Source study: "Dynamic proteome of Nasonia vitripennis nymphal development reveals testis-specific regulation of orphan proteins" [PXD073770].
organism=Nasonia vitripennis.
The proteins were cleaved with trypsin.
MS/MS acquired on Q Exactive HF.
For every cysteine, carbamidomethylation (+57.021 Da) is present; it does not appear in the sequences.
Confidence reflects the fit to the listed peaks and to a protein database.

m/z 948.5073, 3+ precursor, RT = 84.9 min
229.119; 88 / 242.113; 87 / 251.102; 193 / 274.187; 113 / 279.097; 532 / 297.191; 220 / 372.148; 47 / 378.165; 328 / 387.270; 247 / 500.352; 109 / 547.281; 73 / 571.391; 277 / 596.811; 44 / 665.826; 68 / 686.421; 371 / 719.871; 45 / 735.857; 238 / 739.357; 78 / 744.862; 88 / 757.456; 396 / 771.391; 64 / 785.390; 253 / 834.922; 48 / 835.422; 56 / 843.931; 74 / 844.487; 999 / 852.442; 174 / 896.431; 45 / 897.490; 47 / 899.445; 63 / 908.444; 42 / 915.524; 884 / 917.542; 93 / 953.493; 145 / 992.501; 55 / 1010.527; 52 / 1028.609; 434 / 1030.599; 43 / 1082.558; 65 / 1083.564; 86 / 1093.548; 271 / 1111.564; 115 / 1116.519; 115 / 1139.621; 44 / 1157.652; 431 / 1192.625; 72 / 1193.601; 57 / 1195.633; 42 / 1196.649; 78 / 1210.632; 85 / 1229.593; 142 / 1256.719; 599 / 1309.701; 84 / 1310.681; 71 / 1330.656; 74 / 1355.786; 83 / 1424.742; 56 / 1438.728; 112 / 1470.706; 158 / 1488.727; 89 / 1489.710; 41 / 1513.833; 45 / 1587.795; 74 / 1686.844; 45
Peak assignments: y2+ = 274.187; y3+ = 387.270; y4+ = 500.352; y5+ = 571.391; y6+ = 686.421; y7+ = 757.456; y8+ = 844.487; y9+ = 915.524; y10+ = 1028.609; y11+ = 1157.652; y12+ = 1256.719; y13+ = 1355.786; b2+ = 279.097; b3+ = 378.165; b10+ = 1116.519; b11+ = 1229.593; b12+ = 1330.656; b12++ = 665.826; b14+ = 1488.727; b14++ = 744.862; b15+ = 1587.795; b16+ = 1686.844; b16++ = 843.931; b17++ = 908.444; b14-H2O+ = 1470.706; b14-H2O++ = 735.857; b15-H2O++ = 785.390; b16-H2O++ = 834.922; b16-NH3++ = 835.422; b17-H2O++ = 899.445; a2+ = 251.102; VE internal = 229.119; PAK internal = 297.191
ID: DYVPAKPSEELTGTVVEIASADAIIVR
Certainty: 99%
Mods: none | Calculated monoisotopic mass: 2842.4964 Da | Mass error: +1.3 ppm | Bond coverage: 17 of 26 | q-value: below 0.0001 | Observed mass: 2842.500 Da